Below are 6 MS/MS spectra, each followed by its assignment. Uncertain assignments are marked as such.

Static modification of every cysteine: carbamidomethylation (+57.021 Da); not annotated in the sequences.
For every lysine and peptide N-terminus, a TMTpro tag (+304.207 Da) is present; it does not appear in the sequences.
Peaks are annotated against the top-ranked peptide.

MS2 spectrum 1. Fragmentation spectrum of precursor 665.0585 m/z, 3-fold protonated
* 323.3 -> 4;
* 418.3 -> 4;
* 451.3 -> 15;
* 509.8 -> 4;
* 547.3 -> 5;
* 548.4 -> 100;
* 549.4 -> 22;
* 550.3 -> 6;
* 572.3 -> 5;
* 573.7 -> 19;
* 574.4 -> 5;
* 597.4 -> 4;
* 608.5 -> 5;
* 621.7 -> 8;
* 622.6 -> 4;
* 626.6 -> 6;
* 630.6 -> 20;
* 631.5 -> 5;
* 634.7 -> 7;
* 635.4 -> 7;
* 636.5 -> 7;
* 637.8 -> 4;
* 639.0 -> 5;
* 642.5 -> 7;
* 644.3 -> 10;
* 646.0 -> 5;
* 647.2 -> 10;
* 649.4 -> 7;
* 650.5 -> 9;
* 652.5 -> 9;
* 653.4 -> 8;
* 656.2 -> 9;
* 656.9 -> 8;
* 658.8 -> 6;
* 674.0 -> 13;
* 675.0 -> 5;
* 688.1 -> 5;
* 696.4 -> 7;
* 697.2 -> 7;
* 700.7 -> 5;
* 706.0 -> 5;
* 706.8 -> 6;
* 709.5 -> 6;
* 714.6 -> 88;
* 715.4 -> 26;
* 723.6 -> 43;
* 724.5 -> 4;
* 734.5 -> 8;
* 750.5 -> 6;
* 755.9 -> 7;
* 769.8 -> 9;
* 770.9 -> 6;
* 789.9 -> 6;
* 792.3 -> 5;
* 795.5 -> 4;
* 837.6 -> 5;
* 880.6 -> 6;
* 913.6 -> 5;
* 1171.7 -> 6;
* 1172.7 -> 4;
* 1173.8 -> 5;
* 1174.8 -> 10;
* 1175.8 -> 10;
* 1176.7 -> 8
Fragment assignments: no ion series assigned
Proposed sequence: no peptide assigned

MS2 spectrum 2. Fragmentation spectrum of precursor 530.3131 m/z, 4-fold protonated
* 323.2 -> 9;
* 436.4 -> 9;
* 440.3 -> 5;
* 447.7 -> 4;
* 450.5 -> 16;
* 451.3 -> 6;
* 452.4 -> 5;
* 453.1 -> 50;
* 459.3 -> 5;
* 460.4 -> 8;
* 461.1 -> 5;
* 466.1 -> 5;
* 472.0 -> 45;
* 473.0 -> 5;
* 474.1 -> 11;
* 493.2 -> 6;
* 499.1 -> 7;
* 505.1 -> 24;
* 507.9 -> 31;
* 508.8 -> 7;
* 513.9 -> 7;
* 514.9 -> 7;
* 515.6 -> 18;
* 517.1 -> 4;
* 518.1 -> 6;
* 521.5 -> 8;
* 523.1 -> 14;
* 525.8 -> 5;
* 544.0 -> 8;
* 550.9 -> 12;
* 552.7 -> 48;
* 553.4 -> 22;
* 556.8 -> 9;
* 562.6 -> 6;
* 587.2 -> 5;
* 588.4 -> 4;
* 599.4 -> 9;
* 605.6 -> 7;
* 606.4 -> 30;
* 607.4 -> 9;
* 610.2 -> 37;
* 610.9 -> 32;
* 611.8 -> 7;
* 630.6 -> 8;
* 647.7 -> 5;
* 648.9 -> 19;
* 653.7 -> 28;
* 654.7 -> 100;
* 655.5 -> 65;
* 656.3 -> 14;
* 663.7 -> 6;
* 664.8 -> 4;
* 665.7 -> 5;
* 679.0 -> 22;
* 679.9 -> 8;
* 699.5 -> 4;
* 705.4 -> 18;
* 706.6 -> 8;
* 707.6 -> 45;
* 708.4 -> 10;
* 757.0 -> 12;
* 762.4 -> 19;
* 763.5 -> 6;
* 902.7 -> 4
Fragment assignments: 323.2 (y(3) 2+), 707.6 (y(10) 2+), 472.0 (y(10) 3+), 757.0 (y(11) 2+), 505.1 (y(11) 3+), 493.2 (b(2)), 606.4 (b(3)), 705.4 (b(4)), 556.8 (b(13) 3+), 679.0 (b(10)-H2O 2+), 550.9 (b(8)-H2O 2+ or b(13)-H2O 3+), 706.6 (b(4) isotope)
Proposed sequence: STLVEARGQQVHGK
Reliability: tentative, 50%
Not ruled out: none

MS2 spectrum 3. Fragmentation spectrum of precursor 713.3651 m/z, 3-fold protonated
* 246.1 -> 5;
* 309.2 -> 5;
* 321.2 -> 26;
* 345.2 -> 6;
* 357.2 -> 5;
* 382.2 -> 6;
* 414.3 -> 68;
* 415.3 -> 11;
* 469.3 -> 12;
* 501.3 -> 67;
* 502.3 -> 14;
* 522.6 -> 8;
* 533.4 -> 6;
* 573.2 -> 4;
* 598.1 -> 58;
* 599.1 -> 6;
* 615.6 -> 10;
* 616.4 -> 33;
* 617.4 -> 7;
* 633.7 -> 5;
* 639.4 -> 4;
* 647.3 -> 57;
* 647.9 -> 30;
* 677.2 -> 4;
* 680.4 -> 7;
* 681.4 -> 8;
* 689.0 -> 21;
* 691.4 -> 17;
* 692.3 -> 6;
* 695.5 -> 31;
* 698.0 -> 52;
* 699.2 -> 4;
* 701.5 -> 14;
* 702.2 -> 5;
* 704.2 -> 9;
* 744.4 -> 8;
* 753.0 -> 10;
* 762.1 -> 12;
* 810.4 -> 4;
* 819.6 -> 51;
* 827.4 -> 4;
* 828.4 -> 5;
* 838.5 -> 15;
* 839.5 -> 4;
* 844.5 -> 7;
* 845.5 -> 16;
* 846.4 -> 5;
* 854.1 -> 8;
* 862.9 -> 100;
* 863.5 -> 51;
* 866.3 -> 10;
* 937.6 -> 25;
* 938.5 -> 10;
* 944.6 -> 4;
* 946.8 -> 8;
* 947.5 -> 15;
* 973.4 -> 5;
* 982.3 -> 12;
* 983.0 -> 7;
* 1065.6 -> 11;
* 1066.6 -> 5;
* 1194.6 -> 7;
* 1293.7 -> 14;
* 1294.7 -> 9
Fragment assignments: no ion series assigned
Proposed sequence: no peptide assigned

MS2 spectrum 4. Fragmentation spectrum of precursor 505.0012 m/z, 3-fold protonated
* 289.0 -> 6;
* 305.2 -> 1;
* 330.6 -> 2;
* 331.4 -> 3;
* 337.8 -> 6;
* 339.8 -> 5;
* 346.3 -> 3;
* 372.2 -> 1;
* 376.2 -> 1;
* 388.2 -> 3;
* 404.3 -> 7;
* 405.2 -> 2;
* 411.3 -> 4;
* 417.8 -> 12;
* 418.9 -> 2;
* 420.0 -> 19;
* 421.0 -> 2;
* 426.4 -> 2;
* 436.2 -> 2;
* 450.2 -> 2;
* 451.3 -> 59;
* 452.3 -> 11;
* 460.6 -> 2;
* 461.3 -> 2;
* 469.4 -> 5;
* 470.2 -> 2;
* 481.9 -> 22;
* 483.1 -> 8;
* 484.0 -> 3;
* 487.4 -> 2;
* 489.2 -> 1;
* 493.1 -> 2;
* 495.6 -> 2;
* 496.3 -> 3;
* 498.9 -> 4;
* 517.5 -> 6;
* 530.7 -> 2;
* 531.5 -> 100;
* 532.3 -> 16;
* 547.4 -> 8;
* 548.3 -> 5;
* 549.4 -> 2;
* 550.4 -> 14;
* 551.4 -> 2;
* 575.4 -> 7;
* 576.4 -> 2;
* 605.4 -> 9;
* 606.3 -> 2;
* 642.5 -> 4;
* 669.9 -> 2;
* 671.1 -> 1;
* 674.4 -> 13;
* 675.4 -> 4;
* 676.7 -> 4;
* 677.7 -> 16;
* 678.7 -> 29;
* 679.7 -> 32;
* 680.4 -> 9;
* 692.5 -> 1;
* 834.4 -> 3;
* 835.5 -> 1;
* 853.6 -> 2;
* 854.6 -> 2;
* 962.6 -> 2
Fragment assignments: 451.3 (y(1)), 550.4 (y(2)), 678.7 (y(3)), 417.8 (y(4) 2+), 679.7 (b(3)), 531.5 (b(6) 2+), 452.3 (y(1) isotope), 551.4 (y(2) isotope)
Proposed sequence: AFRRQVK
Reliability: tentative, 45%
Not ruled out: none

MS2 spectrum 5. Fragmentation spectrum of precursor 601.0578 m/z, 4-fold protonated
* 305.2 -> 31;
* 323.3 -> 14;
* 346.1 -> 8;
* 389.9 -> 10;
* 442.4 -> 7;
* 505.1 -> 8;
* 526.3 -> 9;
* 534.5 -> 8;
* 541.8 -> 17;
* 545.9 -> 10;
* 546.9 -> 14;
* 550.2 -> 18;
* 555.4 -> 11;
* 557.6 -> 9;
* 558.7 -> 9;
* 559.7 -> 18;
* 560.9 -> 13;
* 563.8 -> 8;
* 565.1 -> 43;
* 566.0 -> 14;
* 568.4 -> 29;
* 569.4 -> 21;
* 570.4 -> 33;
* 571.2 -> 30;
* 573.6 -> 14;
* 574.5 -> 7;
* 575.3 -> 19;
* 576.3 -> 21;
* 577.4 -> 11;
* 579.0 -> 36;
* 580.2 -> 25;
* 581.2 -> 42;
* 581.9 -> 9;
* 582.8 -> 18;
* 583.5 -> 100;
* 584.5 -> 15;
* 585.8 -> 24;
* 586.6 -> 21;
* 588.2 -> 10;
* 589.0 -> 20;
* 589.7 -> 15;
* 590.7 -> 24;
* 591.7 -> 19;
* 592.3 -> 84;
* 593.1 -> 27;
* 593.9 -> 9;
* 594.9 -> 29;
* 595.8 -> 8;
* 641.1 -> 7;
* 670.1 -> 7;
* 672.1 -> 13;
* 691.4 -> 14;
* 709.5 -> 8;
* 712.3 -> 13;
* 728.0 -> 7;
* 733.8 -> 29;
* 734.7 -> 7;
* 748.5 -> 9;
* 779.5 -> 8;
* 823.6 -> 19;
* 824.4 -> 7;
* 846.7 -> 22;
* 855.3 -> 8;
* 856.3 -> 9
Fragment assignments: no ion series assigned
Proposed sequence: unidentified

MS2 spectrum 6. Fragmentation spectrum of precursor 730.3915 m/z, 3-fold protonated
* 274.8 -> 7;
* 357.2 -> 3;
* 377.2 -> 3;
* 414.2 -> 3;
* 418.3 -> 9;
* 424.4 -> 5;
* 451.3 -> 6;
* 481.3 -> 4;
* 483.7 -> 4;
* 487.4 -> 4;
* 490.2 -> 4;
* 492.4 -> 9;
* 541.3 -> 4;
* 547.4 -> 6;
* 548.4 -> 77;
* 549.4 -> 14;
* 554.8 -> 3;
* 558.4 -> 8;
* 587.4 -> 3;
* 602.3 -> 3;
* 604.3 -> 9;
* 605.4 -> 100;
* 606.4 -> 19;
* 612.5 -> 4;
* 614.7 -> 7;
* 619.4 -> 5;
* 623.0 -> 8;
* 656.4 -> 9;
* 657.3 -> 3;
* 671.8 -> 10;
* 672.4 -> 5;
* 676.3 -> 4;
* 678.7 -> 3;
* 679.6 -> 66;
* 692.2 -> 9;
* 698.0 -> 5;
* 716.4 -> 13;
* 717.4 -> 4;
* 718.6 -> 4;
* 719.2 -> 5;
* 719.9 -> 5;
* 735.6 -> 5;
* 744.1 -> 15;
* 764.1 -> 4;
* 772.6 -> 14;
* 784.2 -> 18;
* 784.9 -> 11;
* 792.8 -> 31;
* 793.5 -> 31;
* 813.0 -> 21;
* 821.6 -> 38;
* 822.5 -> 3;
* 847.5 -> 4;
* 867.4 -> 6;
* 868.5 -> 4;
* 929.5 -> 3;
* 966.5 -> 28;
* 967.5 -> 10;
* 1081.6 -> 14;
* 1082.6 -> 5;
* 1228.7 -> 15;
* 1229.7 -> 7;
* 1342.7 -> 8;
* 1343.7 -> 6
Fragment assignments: no ion series assigned
Proposed sequence: no peptide assigned

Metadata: The sample material stems from Homo sapiens. Proximity labeling screen to identify signaling partners of the G protein alpha subunit Galphaq in HEK293A cells using TurboID fused to wild-type or constitutively active (Q209L) Galphaq, with a plasma membrane-targeted TurboID-CaaX as a non-specific control, each in triplicate. Biotinylated proteins were captured by streptavidin and quantified by TMT10plex multiplexed LC-MS/MS. Conditions of this sample: strain: HEK293A; material: cells; extract: streptavidin pulldown of biotinylated proteins; multiplexed conditions: Galphaq(Q209L)-TurboID, Galphaq(wild type)-TurboID, TurboID-CaaX control. The peptides result from digestion with trypsin. Instrument and fragmentation method: Orbitrap Fusion, CID. Expect fragment mass errors of up to 0.5 m/z.